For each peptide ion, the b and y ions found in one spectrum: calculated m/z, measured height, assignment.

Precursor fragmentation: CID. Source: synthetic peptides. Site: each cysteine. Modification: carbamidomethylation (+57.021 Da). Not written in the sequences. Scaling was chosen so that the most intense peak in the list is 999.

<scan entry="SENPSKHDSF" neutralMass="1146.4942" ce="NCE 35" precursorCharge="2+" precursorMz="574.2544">
<msms>
<pt mz="217.082" intensity="139" label="b2"/>
<pt mz="253.118" intensity="139" label="y2"/>
<pt mz="331.125" intensity="93" label="b3"/>
<pt mz="360.669" intensity="23" label="y6²⁺"/>
<pt mz="368.145" intensity="70" label="y3"/>
<pt mz="409.196" intensity="93" label="y7²⁺"/>
<pt mz="428.178" intensity="93" label="b4"/>
<pt mz="448.199" intensity="302" label="b8²⁺"/>
<pt mz="466.217" intensity="999" label="y8²⁺"/>
<pt mz="491.715" intensity="511" label="b9²⁺"/>
<pt mz="505.204" intensity="256" label="y4"/>
<pt mz="515.210" intensity="70" label="b5"/>
<pt mz="530.738" intensity="139" label="y9²⁺"/>
<pt mz="633.299" intensity="139" label="y5"/>
<pt mz="720.331" intensity="46" label="y6"/>
<pt mz="780.363" intensity="70" label="b7"/>
<pt mz="817.384" intensity="488" label="y7"/>
<pt mz="895.390" intensity="139" label="b8"/>
<pt mz="931.427" intensity="163" label="y8"/>
</msms>
</scan>

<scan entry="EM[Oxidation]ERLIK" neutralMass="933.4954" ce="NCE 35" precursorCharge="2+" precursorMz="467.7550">
<msms>
<pt mz="147.113" intensity="333" label="y1"/>
<pt mz="260.197" intensity="166" label="y2"/>
<pt mz="394.702" intensity="166" label="b6²⁺"/>
<pt mz="403.234" intensity="583" label="y6²⁺"/>
<pt mz="406.128" intensity="83" label="b3"/>
<pt mz="529.382" intensity="250" label="y4"/>
<pt mz="658.425" intensity="166" label="y5"/>
<pt mz="675.313" intensity="166" label="b5"/>
<pt mz="788.397" intensity="999" label="b6"/>
</msms>
</scan>

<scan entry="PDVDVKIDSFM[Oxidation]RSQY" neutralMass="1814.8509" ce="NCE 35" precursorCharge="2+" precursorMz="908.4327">
<msms>
<pt mz="310.140" intensity="10" label="y2"/>
<pt mz="312.155" intensity="70" label="b3"/>
<pt mz="397.172" intensity="20" label="y3"/>
<pt mz="427.182" intensity="430" label="b4"/>
<pt mz="467.708" intensity="20" label="y7²⁺"/>
<pt mz="525.221" intensity="20" label="y8²⁺"/>
<pt mz="526.251" intensity="280" label="b5"/>
<pt mz="553.273" intensity="110" label="y4"/>
<pt mz="558.782" intensity="20" label="b10²⁺"/>
<pt mz="581.763" intensity="20" label="y9²⁺"/>
<pt mz="632.300" intensity="10" label="b11²⁺"/>
<pt mz="645.811" intensity="80" label="y10²⁺"/>
<pt mz="654.346" intensity="160" label="b6"/>
<pt mz="695.345" intensity="400" label="y11²⁺"/>
<pt mz="700.308" intensity="110" label="y5"/>
<pt mz="710.350" intensity="110" label="b12²⁺"/>
<pt mz="752.859" intensity="170" label="y12²⁺"/>
<pt mz="753.867" intensity="120" label="b13²⁺"/>
<pt mz="767.430" intensity="300" label="b7"/>
<pt mz="802.393" intensity="999" label="y13²⁺"/>
<pt mz="817.896" intensity="749" label="b14²⁺"/>
<pt mz="847.377" intensity="90" label="y6"/>
<pt mz="859.906" intensity="70" label="y14²⁺"/>
<pt mz="882.457" intensity="430" label="b8"/>
<pt mz="934.409" intensity="689" label="y7"/>
<pt mz="969.489" intensity="70" label="b9"/>
<pt mz="1049.436" intensity="619" label="y8"/>
<pt mz="1116.557" intensity="80" label="b10"/>
<pt mz="1162.520" intensity="579" label="y9"/>
<pt mz="1263.593" intensity="30" label="b11"/>
<pt mz="1290.615" intensity="440" label="y10"/>
<pt mz="1389.683" intensity="300" label="y11"/>
<pt mz="1419.694" intensity="20" label="b12"/>
<pt mz="1504.710" intensity="50" label="y12"/>
<pt mz="1506.726" intensity="40" label="b13"/>
</msms>
</scan>